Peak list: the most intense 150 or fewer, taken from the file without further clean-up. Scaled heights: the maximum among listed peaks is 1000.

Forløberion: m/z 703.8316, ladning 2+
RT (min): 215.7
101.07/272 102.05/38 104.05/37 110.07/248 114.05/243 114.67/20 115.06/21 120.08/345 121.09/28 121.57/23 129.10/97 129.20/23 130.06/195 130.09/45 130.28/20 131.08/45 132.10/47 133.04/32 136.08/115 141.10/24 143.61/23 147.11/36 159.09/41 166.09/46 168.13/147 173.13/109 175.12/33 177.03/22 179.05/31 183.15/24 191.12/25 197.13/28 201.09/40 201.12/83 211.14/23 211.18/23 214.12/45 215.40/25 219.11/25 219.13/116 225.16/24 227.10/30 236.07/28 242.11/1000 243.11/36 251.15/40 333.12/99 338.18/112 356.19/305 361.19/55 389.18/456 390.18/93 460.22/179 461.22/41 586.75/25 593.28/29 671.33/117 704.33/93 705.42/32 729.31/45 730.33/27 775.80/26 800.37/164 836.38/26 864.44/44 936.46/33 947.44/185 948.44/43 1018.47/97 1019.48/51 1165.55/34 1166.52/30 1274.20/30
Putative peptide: (ac)-AQFAFESDLHSL, probability 99%
Modified residues: acetylation on the N-terminus | Monoisotopic mass: 1405.6514 Da | Error: -2.0 ppm | Matched intensity: 70% | Bonds covered: 9 of 11 | Protein: Cell division cycle protein 20 homolog (CDC20, Q12834) | Organism: Homo sapiens | Measured neutral mass: 1405.649 Da | Residues whose order the peaks leave open: S7-L9
Explained peaks: 132.10 y1; 219.13 y2; 356.19 y3; 671.33 y6; 800.37 y7; 947.44 y8; 1018.47 y9; 1165.55 y10; 114.05 b1; 242.11 b2; 389.18 b3; 460.22 b4; 201.12 y2-H2O; 338.18 y3-H2O; 214.12 a2; 361.19 a3; 191.12 int FA-CO; 219.11 int FA; 251.15 int LH; 101.07 immonium Q; 102.05 immonium E; 110.07 immonium H; 120.08 immonium F; 115.06 b1 iso1; 121.09 immonium F iso1; 243.11 b2 iso1; 390.18 b3 iso1; 461.22 b4 iso1; 948.44 y8 iso1; 1019.48 y9 iso1

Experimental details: Sampled organism(s): Homo sapiens. Fragmentation mode: HCD.